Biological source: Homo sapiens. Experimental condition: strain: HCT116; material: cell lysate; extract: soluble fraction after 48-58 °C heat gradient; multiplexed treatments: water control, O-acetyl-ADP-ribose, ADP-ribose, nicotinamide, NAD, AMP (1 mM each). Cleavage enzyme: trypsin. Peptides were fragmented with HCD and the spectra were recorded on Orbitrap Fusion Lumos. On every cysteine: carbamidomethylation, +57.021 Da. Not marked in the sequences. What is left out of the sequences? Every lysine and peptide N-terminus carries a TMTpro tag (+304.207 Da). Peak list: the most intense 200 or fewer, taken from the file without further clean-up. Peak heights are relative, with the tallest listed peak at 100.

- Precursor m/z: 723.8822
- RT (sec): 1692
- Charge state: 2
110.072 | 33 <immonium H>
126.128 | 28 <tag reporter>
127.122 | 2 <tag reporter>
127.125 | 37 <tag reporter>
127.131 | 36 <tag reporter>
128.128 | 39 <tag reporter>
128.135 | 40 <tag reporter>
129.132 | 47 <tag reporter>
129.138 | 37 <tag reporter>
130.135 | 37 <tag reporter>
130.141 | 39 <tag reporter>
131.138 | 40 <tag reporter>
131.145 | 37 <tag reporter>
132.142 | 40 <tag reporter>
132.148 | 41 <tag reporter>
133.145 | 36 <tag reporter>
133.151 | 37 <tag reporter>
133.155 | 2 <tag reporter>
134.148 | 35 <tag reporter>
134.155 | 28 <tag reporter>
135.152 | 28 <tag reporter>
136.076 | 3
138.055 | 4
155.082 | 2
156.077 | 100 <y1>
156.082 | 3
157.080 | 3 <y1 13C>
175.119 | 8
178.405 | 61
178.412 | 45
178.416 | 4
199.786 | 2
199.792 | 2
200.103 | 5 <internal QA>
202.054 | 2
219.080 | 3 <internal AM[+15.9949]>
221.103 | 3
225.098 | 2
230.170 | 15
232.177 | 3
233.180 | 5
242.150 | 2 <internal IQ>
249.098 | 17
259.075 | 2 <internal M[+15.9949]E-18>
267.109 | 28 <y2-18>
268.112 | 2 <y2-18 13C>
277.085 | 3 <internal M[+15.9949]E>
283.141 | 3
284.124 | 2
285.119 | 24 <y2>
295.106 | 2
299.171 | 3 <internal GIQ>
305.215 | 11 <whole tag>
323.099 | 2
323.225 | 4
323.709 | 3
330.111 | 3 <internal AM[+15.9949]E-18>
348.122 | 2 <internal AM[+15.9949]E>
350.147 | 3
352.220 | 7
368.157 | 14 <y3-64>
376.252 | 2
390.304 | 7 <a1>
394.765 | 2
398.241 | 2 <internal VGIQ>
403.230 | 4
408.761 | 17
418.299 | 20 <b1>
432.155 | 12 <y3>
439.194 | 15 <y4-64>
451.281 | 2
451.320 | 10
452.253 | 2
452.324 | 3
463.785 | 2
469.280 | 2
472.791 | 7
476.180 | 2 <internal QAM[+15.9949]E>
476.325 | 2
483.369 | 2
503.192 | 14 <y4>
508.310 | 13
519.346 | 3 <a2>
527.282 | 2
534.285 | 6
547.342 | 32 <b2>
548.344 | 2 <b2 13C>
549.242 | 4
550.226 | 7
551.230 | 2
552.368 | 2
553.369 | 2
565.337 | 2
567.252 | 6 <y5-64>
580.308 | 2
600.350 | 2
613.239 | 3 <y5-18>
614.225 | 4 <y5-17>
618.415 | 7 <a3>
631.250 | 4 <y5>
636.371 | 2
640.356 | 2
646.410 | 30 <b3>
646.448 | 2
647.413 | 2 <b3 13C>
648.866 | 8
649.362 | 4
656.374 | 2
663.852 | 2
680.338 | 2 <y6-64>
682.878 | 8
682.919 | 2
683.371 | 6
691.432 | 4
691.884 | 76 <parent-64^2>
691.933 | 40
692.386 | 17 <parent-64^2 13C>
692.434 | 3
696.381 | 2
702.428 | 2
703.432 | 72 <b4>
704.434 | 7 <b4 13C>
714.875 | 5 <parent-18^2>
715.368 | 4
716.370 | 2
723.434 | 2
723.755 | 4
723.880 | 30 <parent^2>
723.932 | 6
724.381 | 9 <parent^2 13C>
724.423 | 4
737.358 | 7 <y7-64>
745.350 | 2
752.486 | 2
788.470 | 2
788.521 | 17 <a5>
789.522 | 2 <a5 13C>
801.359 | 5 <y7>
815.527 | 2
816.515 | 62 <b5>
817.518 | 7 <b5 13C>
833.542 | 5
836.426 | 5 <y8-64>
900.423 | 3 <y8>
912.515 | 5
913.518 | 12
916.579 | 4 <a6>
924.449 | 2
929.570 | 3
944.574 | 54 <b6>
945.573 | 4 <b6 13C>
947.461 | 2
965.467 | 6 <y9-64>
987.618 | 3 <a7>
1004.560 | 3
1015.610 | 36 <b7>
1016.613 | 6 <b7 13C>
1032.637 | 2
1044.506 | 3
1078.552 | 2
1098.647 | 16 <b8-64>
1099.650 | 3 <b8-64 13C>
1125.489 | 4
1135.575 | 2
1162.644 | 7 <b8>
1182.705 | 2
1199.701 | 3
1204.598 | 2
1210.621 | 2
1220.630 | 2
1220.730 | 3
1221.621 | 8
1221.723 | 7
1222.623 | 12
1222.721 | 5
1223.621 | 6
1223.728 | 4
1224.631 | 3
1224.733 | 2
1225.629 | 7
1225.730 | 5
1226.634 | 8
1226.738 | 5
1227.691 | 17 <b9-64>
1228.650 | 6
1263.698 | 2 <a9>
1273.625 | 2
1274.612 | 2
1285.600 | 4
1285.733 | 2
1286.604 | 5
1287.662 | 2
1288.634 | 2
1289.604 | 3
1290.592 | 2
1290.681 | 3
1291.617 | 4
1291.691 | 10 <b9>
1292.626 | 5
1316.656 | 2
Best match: LEVGIQAM[+15.9949]EH
Confidence: 99%
Modified residues: oxidation on M8 | Elemental formula: C56[13C]7H104N14[15N]2O20S | Precursor mass error: -0.7 ppm | Share of listed intensity explained: 72% | Bonds covered: 9 of 9 | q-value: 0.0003 | Protein: General vesicular transport factor p115 (USO1, O60763) | Location: 55-64 | Specificity: one end was not made by the enzyme